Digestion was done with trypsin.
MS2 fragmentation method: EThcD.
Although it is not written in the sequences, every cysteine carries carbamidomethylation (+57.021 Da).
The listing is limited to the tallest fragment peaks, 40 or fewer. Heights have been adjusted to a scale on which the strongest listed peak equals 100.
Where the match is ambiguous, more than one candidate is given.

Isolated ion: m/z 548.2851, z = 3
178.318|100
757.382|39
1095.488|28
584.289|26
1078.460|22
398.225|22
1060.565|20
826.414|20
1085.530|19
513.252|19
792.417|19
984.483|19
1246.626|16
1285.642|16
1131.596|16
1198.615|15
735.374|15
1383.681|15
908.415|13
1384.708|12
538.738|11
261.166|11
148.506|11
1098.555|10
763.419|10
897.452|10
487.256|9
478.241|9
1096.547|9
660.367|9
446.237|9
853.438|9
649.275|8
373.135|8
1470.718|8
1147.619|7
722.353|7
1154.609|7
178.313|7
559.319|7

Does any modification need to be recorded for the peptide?
Nope.

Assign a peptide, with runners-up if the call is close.
#1 RSHDALEASTLSVEK [secure]

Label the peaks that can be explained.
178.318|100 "unknown"
757.382|39 "c14²⁺"
1095.488|28 "unknown"
584.289|26 "c5"
1078.460|22 "unknown"
398.225|22 "c3"
1060.565|20 "z10"
826.414|20 "c7"
1085.530|19 "c10"
513.252|19 "c4"
792.417|19 "unknown"
984.483|19 "c9"
1246.626|16 "z12"
1285.642|16 "c12"
1131.596|16 "z11"
1198.615|15 "c11"
735.374|15 "unknown"
1383.681|15 "z13"
908.415|13 "unknown"
1384.708|12 "c13"
538.738|11 "unknown"
261.166|11 "c2"
148.506|11 "unknown"
1098.555|10 "unknown"
763.419|10 "y7"
897.452|10 "c8"
487.256|9 "unknown"
478.241|9 "unknown"
1096.547|9 "unknown"
660.367|9 "z6"
446.237|9 "z4"
853.438|9 "unknown"
649.275|8 "unknown"
373.135|8 "unknown"
1470.718|8 "z14"
1147.619|7 "y11"
722.353|7 "unknown"
1154.609|7 "unknown"
178.313|7 "unknown"
559.319|7 "z5"